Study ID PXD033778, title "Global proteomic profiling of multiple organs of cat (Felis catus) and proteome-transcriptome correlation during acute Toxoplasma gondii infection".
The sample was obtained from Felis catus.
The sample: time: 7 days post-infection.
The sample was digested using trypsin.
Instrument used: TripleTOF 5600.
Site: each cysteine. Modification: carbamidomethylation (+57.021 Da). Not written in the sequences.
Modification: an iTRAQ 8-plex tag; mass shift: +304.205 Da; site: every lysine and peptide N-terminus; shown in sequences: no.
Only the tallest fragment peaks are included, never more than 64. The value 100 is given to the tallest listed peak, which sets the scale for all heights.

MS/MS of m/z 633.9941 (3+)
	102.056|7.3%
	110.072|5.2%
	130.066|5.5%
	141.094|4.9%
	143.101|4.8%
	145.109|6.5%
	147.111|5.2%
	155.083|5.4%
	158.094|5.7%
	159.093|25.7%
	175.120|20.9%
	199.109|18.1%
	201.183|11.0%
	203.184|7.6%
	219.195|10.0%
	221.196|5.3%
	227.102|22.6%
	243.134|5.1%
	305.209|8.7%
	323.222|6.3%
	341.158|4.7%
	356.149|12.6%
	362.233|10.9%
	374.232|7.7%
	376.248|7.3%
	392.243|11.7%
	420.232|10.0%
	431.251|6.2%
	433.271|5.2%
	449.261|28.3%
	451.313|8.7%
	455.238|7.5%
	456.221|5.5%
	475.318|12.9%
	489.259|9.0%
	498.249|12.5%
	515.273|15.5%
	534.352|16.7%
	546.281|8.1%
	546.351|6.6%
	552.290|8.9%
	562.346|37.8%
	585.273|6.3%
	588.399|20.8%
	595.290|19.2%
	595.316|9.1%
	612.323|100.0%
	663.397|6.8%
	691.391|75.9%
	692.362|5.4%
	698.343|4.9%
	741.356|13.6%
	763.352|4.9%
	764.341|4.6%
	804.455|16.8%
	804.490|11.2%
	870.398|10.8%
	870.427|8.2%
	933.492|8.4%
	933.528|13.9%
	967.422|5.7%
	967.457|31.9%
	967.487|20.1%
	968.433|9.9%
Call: SGLELEPEEPPGWR
Estimated probability: 0.99
Mods: only the fixed ones
Precursor mass error: -4.0 ppm
Share of listed intensity explained: 62%
Source protein: Rho guanine nucleotide exchange factor 1 (ARHGEF1, A0ABI7ZHQ3)
Position in protein: 466-479
Organism: Felis catus
Observed mass: 1898.960 Da
Explained peaks: {"175.12": "y(1)", "515.27": "y(4)", "612.32": "y(5)", "741.36": "y(6)", "870.40": "y(7)", "967.46": "y(8)", "392.24": "b(1)", "449.26": "b(2)", "562.35": "b(3)", "691.39": "b(4)", "804.49": "b(5)", "933.53": "b(6)", "158.09": "y(1)-NH3", "498.25": "y(4)-NH3", "595.29": "y(5)-NH3", "431.25": "b(2)-H2O", "534.35": "a(3)", "663.40": "a(4)", "199.11": "internal EP-CO", "227.10": "internal EP", "243.13": "internal LE", "341.16": "internal PGW", "102.06": "E immonium", "159.09": "W immonium", "305.21": "whole tag"}